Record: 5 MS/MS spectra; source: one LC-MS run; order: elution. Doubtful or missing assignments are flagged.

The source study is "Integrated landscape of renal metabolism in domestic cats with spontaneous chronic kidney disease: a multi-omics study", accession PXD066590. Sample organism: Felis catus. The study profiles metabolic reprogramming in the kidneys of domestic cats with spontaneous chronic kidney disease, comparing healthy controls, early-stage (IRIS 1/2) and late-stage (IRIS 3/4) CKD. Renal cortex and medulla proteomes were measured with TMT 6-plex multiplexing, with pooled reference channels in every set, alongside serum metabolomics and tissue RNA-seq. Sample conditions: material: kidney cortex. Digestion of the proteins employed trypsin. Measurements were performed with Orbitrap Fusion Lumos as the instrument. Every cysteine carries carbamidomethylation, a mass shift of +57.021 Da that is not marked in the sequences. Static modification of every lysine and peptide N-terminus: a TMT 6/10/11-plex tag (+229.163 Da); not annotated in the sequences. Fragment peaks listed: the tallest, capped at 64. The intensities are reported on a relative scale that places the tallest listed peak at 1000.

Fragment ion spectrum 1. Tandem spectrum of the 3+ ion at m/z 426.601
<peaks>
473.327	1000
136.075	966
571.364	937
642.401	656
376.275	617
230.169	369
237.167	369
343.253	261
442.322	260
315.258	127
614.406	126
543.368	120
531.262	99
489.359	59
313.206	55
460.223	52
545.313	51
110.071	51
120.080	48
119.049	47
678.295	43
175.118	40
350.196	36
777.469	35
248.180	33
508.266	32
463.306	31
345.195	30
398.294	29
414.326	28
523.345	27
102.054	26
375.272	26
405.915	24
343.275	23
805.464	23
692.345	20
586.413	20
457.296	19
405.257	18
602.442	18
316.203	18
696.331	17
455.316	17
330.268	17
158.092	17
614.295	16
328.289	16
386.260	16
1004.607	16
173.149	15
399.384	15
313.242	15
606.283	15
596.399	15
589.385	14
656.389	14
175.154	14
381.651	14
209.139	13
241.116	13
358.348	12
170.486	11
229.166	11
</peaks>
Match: unknown

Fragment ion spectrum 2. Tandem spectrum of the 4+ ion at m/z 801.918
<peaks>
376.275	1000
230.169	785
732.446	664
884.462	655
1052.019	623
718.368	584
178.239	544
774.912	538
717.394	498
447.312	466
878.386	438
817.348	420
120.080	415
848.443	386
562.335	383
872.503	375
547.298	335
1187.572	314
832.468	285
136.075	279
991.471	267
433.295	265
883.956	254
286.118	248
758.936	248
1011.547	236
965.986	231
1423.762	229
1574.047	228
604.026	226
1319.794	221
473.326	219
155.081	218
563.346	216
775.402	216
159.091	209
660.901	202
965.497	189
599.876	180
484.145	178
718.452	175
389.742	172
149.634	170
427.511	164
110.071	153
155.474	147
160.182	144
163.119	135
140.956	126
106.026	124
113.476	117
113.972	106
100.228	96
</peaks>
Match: not identified

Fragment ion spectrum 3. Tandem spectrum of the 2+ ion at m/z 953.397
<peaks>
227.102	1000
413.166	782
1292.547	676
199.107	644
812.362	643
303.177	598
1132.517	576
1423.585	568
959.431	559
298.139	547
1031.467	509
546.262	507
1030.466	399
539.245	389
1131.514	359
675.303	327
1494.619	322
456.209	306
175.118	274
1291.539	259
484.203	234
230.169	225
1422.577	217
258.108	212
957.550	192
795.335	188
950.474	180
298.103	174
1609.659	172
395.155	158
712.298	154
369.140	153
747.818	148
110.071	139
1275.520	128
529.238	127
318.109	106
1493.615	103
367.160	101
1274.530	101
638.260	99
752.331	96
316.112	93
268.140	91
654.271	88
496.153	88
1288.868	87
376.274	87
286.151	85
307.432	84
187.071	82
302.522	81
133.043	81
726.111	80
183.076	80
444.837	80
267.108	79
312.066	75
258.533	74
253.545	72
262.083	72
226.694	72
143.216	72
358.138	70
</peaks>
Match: no peptide assigned

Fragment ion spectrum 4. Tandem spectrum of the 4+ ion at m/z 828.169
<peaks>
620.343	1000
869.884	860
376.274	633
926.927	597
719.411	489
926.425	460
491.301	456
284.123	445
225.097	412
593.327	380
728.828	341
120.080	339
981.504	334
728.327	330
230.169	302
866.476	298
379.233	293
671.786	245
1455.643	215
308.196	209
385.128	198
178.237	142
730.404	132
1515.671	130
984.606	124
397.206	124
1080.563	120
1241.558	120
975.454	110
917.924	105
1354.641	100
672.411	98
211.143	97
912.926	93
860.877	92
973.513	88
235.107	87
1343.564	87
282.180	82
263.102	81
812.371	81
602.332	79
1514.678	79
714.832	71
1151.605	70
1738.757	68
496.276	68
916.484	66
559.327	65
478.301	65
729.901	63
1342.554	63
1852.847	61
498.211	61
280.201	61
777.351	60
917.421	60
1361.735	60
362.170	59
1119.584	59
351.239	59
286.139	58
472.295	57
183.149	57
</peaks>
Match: unknown

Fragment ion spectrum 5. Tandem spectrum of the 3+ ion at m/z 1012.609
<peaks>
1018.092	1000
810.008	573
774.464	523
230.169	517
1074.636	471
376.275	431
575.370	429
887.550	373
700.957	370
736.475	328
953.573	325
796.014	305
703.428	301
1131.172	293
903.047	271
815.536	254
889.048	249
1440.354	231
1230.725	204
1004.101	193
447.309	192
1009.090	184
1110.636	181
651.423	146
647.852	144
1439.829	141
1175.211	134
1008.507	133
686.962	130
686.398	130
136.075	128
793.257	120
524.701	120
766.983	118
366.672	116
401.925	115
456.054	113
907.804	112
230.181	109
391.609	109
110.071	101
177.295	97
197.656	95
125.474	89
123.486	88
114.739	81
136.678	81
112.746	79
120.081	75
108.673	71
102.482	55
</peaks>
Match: no confident match